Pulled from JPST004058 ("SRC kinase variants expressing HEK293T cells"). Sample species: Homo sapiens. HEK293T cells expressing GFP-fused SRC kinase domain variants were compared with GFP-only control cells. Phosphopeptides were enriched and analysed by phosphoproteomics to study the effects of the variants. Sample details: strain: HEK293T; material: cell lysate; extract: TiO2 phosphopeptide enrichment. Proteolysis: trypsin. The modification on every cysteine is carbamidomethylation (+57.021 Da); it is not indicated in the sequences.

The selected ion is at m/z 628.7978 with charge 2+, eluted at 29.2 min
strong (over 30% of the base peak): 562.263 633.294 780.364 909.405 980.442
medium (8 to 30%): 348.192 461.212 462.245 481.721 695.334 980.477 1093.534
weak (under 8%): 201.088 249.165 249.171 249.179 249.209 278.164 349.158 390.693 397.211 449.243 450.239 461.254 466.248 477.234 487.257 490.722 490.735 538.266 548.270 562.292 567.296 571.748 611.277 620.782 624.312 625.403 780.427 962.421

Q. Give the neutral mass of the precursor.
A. (m/z − 1.00728) × 2 = 1255.581 Da.

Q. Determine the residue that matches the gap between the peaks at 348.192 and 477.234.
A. Observed 129.042, residue mass 129.043, matched to glutamate (E).

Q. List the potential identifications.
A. YLAEFATGNDR (confidence 99%)

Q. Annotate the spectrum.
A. 980.44: y9 | 780.36: y7 | 633.29: y6 | 909.41: y8 | 562.26: y5 | 348.19: b3 | 461.21: y4 | 695.33: b6 | 1093.53: y10 | 481.72: y9-H2O^2 | 962.42: y9-H2O | 538.27: y10-H2O^2 | 477.23: b4 | 449.24: a4 | 201.09: internal-AE | 490.72: y9^2 | 624.31: b5

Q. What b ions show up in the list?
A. b3, b4, b5 and b6.

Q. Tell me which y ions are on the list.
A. y4, y5, y6, y7, y8, y9 and y10.

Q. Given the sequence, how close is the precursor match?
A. Calculated m/z 628.7989 implies an error of -1.8 ppm.